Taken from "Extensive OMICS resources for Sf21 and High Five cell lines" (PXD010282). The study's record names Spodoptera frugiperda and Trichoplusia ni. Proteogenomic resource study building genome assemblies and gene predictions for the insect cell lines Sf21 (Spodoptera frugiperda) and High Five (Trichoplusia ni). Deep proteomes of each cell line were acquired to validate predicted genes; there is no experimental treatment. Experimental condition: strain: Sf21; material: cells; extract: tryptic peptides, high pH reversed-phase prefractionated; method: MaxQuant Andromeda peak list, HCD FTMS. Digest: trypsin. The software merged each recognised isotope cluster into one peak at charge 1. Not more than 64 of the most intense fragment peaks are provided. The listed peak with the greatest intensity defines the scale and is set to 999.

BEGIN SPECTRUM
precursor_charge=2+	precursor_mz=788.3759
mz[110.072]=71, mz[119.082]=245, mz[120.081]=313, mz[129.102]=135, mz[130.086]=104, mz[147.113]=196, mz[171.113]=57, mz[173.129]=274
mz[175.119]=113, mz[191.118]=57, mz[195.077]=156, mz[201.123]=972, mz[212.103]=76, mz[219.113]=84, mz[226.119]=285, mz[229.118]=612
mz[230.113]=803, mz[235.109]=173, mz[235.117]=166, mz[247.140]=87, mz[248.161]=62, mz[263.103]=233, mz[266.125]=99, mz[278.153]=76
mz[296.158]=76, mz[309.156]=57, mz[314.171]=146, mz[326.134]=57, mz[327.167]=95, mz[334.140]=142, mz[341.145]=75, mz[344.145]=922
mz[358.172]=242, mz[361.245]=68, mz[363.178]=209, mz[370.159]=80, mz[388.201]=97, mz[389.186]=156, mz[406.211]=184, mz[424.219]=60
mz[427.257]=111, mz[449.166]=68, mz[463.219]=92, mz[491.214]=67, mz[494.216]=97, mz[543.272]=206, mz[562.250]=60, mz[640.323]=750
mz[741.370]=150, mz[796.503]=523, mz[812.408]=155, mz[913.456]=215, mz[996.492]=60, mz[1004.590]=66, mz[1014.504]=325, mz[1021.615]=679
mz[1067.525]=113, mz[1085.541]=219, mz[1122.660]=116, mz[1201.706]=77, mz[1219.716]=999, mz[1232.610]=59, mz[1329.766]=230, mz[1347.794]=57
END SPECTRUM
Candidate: DLDFATTATPHQMK, 0.99
Mods: none | Monoisotopic mass: 1574.7399 Da | Explained intensity: 56% | Cleavages seen: 12 of 13 | Precursor neutral mass: 1574.737 Da
Assigned peaks:
mz,ion
110.072,imm. H
120.081,imm. F
129.102,y1-H2O
130.086,y1-NH3
147.113,y1
191.118,int FA-CO
201.123,a2
219.113,int FA
229.118,b2
235.109,int DF-CO
235.117,int PH
263.103,int DF
266.125,int HQ
278.153,y2
326.134,b3-H2O
334.140,int DFA
344.145,b3
363.178,int PHQ
388.201,y3-H2O
389.186,y3-NH3
406.211,y3
463.219,a4
491.214,b4
494.216,int PHQM
543.272,y4
562.250,b5
640.323,y5
741.370,y6
812.408,y7
913.456,y8
996.492,y9-H2O
1014.504,y9
1067.525,y10-H2O
1085.541,y10
1232.610,y11